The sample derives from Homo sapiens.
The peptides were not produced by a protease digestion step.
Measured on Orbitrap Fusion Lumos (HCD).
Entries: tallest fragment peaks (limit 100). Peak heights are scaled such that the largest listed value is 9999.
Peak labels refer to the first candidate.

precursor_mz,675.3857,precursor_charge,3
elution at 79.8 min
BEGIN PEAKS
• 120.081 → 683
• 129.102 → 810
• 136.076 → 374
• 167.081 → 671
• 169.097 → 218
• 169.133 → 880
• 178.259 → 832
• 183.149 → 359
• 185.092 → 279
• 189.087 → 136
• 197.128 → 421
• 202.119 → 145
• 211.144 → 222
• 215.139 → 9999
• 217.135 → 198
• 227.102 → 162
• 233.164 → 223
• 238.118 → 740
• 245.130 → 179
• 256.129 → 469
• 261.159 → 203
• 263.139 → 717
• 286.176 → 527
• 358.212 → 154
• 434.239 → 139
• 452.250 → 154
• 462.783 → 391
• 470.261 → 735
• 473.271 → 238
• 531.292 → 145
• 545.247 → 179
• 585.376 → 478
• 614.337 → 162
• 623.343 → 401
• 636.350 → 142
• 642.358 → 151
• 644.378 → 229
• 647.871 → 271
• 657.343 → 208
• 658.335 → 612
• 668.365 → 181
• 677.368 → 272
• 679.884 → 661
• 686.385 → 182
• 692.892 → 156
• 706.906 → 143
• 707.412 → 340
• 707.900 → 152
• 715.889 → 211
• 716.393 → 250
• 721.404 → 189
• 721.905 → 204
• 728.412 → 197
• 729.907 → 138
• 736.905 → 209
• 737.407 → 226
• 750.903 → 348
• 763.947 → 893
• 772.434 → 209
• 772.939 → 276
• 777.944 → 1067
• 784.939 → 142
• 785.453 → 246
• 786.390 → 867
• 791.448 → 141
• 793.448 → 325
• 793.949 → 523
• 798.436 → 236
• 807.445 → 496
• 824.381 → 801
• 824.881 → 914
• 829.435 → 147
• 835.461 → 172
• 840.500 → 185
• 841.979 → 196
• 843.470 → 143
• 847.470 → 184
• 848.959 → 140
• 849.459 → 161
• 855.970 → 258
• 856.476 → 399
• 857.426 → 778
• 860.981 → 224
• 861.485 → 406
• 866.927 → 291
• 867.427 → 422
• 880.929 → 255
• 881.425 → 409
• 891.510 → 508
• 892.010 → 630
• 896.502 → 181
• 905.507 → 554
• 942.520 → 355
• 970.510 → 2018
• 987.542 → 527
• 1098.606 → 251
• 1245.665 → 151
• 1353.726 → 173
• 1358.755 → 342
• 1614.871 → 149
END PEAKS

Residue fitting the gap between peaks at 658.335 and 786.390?
Peak-to-peak difference 128.055; matches glutamine (Q), residue mass 128.059.

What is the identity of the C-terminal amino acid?
Valine, V.

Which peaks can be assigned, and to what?
immonium F (120.081); internal PS-H2O (167.081); internal AP (169.097); internal LP-CO (183.149); internal PS (185.092); y2-H2O (197.128); internal LP (211.144); y2 (215.139); internal ML-CO (217.135); internal FL-CO (233.164); internal PSA-H2O (238.118); internal ML (245.130); internal PSA (256.129); internal FL (261.159); y3 (286.176); internal FLP (358.212); y5-H2O (452.250); y5 (470.261); b4 (545.247); b10-H2O 2+ (614.337); b10 2+ (623.343); b5 (658.335); b11 2+ (679.884); b12 2+ (728.412); b13 2+ (777.944); b6 (786.390); a7 (829.435); b7 (857.426); b15-H2O 2+ (860.981); b15-NH3 2+ (861.485); b16-H2O 2+ (896.502); b16 2+ (905.507); a8 (942.520); b8 (970.510); b9 (1098.606); b10 (1245.665); b11 (1358.755)

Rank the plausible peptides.
ERQMLQALKFLPVPSAPV 99%